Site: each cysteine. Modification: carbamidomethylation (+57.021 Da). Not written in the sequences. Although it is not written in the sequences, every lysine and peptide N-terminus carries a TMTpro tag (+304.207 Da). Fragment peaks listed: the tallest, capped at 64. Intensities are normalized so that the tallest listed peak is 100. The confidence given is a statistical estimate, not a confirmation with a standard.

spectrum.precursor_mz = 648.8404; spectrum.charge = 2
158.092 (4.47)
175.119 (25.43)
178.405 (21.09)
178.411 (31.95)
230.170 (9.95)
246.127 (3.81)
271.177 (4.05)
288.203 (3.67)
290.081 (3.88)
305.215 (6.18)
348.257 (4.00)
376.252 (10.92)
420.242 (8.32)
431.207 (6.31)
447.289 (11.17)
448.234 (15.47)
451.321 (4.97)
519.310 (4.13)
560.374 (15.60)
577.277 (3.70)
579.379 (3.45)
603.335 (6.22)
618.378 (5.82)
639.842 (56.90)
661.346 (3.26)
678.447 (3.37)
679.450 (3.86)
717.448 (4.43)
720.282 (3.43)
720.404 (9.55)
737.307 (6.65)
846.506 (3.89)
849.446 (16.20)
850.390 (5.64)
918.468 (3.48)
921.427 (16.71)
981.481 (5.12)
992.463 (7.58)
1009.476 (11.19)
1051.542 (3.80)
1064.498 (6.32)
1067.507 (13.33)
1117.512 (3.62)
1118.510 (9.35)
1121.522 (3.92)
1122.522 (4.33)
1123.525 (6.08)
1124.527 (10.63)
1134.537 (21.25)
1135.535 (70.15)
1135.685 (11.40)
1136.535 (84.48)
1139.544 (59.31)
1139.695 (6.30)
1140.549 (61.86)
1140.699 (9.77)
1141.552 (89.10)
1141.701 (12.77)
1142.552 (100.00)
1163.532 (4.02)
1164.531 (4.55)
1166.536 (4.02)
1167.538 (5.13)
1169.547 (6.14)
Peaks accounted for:
175.119 y1+ +R
288.203 y2+ +L
448.234 y3+ +C
577.277 y4+ +E
737.307 y5+ +C
850.390 y6+ +L
921.427 y7+ +A
376.252 b1+ +A
447.289 b2+ +A
560.374 b3+ +L
720.404 b4+ +C
849.446 b5+ +E
1009.476 b6+ +C
158.092 y1-NH3+
271.177 y2-NH3+
431.207 y3-NH3+
720.282 y5-NH3+
348.257 a1+
981.481 a6+
305.215 cleaved tag
First choice: AALCECLR
ID confidence: 0.99
Modified residues: only the fixed ones
Backbone bonds with an ion: 7 of 7
Source protein: NudC domain-containing protein 1 (NUDCD1, Q96RS6)
Position in protein: 508-515
Species: Homo sapiens
Observed mass: 1295.666 Da
Specificity: one end was not made by the enzyme
Residues whose order the peaks leave open: none

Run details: The biological source of the sample is Homo sapiens. Recorded for this sample: strain: HCT116; material: cell lysate; extract: soluble fraction after 48-58 °C heat gradient; multiplexed treatments: water control, O-acetyl-ADP-ribose, ADP-ribose, nicotinamide, NAD, AMP (1 mM each). enzyme=trypsin. Note that the data were acquired on Orbitrap Fusion Lumos with HCD fragmentation.